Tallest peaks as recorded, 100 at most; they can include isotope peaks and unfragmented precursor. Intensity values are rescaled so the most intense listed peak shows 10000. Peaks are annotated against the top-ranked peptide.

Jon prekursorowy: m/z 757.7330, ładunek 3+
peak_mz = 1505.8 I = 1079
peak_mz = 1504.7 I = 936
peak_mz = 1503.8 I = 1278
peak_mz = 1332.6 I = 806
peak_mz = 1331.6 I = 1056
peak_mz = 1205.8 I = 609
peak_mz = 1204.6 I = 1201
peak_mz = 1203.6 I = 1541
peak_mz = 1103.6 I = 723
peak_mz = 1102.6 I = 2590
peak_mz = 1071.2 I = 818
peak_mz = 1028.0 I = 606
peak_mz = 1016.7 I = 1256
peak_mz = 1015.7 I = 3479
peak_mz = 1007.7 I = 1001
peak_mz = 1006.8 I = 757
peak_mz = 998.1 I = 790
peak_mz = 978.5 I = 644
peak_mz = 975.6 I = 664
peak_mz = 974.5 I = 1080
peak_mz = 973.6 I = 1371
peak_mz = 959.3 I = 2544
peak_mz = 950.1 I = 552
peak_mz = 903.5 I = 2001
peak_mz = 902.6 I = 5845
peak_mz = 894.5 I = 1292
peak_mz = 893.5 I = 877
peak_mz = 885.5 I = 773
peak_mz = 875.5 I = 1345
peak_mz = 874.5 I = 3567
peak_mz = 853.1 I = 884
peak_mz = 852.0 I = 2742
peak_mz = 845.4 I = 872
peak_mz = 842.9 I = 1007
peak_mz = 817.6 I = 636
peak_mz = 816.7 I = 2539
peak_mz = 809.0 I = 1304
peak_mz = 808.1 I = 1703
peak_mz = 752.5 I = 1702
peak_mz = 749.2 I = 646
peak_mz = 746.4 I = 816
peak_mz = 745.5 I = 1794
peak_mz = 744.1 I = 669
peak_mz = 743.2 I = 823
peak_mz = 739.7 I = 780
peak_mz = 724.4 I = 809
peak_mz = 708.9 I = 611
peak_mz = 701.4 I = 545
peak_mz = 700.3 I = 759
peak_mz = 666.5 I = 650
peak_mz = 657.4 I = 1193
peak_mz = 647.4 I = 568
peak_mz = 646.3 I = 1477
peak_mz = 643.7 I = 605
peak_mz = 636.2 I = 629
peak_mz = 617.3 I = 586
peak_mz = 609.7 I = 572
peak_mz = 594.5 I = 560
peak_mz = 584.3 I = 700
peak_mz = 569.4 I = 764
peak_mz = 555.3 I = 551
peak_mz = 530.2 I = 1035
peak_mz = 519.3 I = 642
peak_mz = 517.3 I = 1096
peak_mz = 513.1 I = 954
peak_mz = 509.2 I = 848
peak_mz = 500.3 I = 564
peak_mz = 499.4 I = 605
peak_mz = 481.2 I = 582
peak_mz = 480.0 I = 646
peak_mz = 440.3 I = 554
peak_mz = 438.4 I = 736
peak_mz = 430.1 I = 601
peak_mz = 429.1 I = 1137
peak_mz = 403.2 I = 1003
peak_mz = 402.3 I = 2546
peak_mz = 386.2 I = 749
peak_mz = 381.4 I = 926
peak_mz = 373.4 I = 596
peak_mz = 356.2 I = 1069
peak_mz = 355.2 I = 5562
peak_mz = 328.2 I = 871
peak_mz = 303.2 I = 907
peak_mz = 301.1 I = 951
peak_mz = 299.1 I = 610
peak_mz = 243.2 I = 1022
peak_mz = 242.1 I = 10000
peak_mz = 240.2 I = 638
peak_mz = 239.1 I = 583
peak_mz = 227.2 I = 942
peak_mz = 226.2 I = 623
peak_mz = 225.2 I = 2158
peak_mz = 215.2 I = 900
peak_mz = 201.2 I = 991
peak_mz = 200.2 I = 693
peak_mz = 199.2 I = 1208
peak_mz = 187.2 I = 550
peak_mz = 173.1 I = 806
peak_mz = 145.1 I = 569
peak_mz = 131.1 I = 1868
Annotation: 225.2 [b2-NH3], 242.1 [b2], 303.2 [y2], 355.2 [b3], 356.2 [b3 iso1], 373.4 [y6(2+)], 402.3 [y3], 440.3 [a4], 517.3 [y4], 569.4 [b5], 646.3 [y5], 647.4 [y5 iso1], 657.4 [y11-H2O(2+)], 666.5 [y11(2+)], 724.4 [y12(2+)], 745.5 [y6], 746.4 [y6 iso1], 752.5 [y13(2+)], 816.7 [y14(2+)], 842.9 [y15-H2O(2+)], 852.0 [y15(2+)], 874.5 [y7], 875.5 [y7 iso1], 893.5 [y16-H2O(2+)], 902.6 [y16(2+)], 959.3 [y17(2+)], 973.6 [y8], 974.5 [y8 iso1], 1015.7 [y18(2+)], 1102.6 [y9], 1103.6 [y9 iso1], 1203.6 [y10], 1204.6 [y10 iso1], 1331.6 [y11], 1332.6 [y11 iso1], 1503.8 [y13], 1504.7 [y13 iso1]
Shortlist:
1. IQLITAQGDQTEVEVEDVRK: 99%
PTMs: none
Molecular formula: C96H163N27O36
Explained intensity: 58%
Cleavages seen: 17 of 19
Observed mass: 2270.177 Da
Stretches of unproven order: I1-Q2, R19-K20

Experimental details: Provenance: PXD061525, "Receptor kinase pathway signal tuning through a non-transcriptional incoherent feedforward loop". This one is from Arabidopsis thaliana. Protein cleavage by trypsin. For these measurements the instrument was Orbitrap Fusion. Low-resolution MS/MS; allow 0.5 m/z on fragment masses.